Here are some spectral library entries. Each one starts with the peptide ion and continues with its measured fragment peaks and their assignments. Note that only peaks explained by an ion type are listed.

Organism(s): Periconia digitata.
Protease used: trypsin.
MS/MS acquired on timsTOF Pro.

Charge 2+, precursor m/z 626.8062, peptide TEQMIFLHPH
894.459: 999 y7+; 763.423: 909 y6+; 650.337: 819 y5+; 1005.497: 647 y8-NH3+
390.185: 321 y3+; 567.281: 165 y9-H2O++; 503.245: 160 y8-NH3++; 733.316: 147 b6-NH3+
1022.528: 142 y8+; 398.216: 140 internal FLH; 750.335: 97 b6+
P(correct): 99%

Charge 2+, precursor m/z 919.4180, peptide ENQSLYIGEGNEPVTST
990.437: 999 y10+; 848.413: 889 b7+; 735.324: 634 b6+; 504.261: 578 y5+
572.261: 456 b5+; 804.365: 390 y8+; 1103.519: 298 y11+; 1266.581: 283 y12+
1034.474: 266 b9+; 717.311: 244 b6-H2O+; 1334.580: 232 b12+; 554.253: 187 b5-H2O+
1631.726: 134 b15+; 633.315: 116 y6+; 1530.718: 115 b14+; 820.417: 105 a7+
933.425: 93 y9+; 905.436: 85 b8+; 1016.460: 83 b9-H2O+
P(correct): 99%

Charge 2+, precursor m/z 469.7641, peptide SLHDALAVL
708.364: 999 b7+; 637.326: 542 b6+; 524.241: 289 b5+; 807.430: 154 b8+
453.205: 119 b4+; 619.313: 117 b6-H2O+; 690.353: 104 b7-H2O+; 680.369: 71 a7+
496.247: 59 a5+; 437.214: 30 internal LHDA; 789.419: 27 b8-H2O+; 779.438: 19 a8+
506.229: 16 b5-H2O+; 253.089: 13 internal HD
P(correct): 99%